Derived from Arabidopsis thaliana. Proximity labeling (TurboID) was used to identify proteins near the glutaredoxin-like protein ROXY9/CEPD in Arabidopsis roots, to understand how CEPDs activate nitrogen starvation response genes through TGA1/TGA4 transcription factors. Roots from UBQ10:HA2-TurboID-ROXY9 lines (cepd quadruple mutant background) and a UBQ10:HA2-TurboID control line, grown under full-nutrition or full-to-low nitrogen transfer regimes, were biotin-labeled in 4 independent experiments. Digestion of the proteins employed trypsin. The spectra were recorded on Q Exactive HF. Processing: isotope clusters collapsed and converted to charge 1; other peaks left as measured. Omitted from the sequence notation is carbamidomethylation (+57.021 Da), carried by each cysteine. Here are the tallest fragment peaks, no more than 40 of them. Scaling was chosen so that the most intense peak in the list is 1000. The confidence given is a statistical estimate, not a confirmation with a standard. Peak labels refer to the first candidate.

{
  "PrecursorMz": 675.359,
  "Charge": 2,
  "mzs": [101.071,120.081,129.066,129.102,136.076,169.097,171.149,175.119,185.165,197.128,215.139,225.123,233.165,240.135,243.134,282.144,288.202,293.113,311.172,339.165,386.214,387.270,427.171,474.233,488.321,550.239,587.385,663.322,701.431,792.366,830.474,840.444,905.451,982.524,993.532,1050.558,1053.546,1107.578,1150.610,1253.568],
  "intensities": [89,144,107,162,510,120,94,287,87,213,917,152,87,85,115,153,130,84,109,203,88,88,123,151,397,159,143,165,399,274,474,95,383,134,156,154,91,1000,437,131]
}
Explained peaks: 175.119 = y1, 288.202 = y2, 387.270 = y3, 488.321 = y4, 587.385 = y5, 701.431 = y6, 830.474 = y7, 993.532 = y8, 1050.558 = y9, 1107.578 = y10, 243.134 = b2, 225.123 = b2-H2O, 282.144 = b3-H2O, 339.165 = b4-H2O, 215.139 = a2, 293.113 = internal-YE, 136.076 = immonium Y
Proposed sequence: EIGGYENVTVLR
Posterior probability: 0.99
Not ruled out: none close
Mods: none | Theoretical neutral mass: 1348.6987 Da | Share of listed intensity explained: 60% | Backbone bonds with an ion: 10 of 11